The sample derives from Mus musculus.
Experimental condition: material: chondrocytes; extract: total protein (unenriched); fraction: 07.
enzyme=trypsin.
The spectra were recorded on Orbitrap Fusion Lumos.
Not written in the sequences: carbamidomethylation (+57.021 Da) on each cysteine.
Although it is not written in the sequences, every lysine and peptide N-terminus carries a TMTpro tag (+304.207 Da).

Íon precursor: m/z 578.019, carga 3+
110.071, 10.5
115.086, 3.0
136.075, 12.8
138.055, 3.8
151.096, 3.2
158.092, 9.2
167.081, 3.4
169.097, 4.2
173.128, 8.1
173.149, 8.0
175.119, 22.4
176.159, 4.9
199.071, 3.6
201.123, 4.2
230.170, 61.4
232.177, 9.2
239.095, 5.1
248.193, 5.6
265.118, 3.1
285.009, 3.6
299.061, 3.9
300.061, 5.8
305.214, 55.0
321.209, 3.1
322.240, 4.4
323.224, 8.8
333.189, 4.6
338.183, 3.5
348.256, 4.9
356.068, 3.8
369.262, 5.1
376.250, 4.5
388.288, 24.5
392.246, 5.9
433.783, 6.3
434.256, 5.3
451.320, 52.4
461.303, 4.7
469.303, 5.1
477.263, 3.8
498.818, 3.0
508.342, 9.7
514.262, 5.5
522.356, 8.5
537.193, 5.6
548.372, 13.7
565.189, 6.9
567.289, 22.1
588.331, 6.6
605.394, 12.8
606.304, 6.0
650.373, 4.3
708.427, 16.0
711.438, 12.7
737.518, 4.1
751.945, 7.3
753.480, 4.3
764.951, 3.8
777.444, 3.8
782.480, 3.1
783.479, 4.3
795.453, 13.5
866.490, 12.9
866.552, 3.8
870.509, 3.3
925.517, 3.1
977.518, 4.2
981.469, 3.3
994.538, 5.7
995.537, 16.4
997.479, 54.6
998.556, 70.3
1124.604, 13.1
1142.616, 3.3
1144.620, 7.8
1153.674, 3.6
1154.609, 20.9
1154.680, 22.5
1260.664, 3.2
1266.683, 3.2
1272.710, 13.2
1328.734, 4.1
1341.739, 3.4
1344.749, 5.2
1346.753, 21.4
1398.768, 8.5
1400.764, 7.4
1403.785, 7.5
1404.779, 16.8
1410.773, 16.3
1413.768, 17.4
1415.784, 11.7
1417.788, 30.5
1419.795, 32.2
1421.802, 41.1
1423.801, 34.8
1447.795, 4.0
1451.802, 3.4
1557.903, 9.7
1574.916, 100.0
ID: KEASEQK, probability 0.90
Calculated monoisotopic mass: 1731.0348 Da
Bonds covered: 6 of 6
From protein: DNA polymerase epsilon subunit 3 (Pole3, Q9JKP7)
Position in protein: 100-106
Neutral mass: 1731.035 Da
Order not fixed by the main ion series: none
Annotation: cleaved tag (305.21); y(1) (451.32); y(6) (995.54); y(3) (708.43); y(4) (795.45); y(5) (866.49); b(2)(2+) (433.78); b(1)(2+) (369.26); b(3)(2+) (469.30); y(6)-H2O (977.52); b(1) (737.52); b(2) (866.55); y(4)-H2O (777.44); b(5) (1153.67)